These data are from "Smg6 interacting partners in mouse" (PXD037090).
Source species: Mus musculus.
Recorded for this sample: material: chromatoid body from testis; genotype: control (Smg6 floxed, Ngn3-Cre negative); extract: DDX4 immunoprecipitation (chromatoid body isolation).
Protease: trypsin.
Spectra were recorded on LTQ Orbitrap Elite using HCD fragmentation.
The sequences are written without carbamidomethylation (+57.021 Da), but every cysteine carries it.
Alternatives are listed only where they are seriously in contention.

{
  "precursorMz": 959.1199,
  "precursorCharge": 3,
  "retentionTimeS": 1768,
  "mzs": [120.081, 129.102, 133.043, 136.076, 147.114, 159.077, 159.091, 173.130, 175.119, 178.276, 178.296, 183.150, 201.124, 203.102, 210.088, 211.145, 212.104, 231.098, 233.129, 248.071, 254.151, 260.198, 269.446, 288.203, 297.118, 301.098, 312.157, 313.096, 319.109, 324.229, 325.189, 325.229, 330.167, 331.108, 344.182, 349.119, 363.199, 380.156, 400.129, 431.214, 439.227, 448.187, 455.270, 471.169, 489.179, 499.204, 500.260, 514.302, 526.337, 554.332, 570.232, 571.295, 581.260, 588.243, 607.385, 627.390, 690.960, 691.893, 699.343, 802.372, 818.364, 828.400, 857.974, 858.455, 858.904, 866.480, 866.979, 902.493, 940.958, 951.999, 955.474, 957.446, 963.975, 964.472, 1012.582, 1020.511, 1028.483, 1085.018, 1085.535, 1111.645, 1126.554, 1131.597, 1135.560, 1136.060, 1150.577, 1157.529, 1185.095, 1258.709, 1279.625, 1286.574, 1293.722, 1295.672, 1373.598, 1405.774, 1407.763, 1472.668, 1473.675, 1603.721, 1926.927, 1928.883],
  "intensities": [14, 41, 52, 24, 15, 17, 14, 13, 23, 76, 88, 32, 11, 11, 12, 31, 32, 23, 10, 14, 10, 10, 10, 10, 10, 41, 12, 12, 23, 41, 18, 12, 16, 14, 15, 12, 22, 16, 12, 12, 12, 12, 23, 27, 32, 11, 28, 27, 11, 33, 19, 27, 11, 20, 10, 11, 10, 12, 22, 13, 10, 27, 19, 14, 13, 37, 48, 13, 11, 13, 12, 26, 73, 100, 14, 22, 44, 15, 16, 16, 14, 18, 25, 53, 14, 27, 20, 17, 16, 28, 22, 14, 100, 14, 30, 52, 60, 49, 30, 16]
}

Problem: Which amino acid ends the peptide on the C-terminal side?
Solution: Arginine (R).

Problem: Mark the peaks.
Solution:
  175.12 y_1 +R
  363.20 y_3 +ST
  500.26 y_4 +H
  571.30 y_5 +A
  699.34 y_6 +Q
  828.40 y_7 +E
  957.45 y_8 +E
  1028.48 y_9 +A
  1157.53 y_10 +E
  1286.57 y_11 +E
  1373.60 y_12 +S
  1472.67 y_13 +V
  1603.72 y_14 +M
  858.90 y_15++ +L
  1926.93 y_17 +PL
  963.98 y_17++
  1020.51 y_18++ +L
  1085.02 y_19++ +E
  1135.56 y_20++ +T
  1185.10 y_21++ +V
  159.08 b_2 +AS
  319.11 b_3 +C
  1126.55 y_20-H2O++
  301.10 b_3-H2O
  489.18 b_5-H2O
  588.24 b_6-H2O
  312.16 internal VTE-H2O
  324.23 internal LPL
  330.17 internal VTE
  331.11 internal CST-H2O
  344.18 internal TEL
  349.12 internal CST
  431.21 internal TVTE
  448.19 internal CSTV
  455.27 internal PLLM
  133.04 C(cam) immonium
  964.47 y_17++ isotope
  1136.06 y_20++ isotope
  1473.68 y_13 isotope

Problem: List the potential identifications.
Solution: ASCSTVTELPLLMVSEEAEEQAHSTR (prob. 99%)

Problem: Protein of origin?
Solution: Kinesin-like protein KIF2C (Kif2c, Q922S8), residues 148 to 173.